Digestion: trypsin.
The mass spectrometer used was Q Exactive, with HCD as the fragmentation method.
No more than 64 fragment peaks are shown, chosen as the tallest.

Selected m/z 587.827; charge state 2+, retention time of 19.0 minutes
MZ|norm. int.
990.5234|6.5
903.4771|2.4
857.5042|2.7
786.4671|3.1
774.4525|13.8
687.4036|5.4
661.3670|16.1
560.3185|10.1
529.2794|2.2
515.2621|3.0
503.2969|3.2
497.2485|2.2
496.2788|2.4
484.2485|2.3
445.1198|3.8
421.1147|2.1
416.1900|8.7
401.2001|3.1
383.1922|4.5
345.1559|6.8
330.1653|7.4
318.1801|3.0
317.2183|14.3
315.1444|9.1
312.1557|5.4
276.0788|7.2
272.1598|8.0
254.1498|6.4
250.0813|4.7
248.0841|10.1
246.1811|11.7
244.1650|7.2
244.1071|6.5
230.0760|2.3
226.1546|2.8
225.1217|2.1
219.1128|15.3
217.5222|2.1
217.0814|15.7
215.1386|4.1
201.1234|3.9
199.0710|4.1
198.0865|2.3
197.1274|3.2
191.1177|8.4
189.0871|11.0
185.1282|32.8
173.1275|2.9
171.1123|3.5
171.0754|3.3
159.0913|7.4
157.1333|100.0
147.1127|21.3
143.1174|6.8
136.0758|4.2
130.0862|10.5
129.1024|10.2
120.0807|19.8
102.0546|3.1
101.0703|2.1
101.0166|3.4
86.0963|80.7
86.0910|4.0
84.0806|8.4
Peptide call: ALSELTGWAVK
Confidence: 0.99
PTMs: none | Elemental formula: C54H87N13O16 | Calculated mass: 1173.6394 Da | Explained intensity: 79% | Backbone bonds with an ion: 9 of 10 | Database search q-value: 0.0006 | Residues the ladder does not order: A1-L2
Assignments: 157.13: a2, 86.10: L/I immonium, 185.13: b2, 147.11: y1, 661.37: y6, 217.08: internal SE, 317.22: y3, 774.45: y7, 246.18: y2, 189.09: internal SE-CO, 130.09: y1-NH3, 129.10: y1-H2O, 560.32: y5, 315.14: internal GWA, 416.19: internal TGWA, 84.08: K-NH3 immonium, 272.16: b3, 330.17: internal LSE, 159.09: W immonium, 244.17: a3, 345.16: internal TGW, 143.12: internal AV-CO, 990.52: y9, 244.11: internal GW, 254.15: b3-H2O, 312.16: internal LSE-H2O, 383.19: b4-H2O, 215.14: internal LT, 199.07: internal SE-H2O, 201.12: internal LS, 171.11: internal AV, 197.13: internal LT-H2O, 503.30: y4, 401.20: b4, 102.05: E immonium, 173.13: internal LS-CO, 496.28: b5-H2O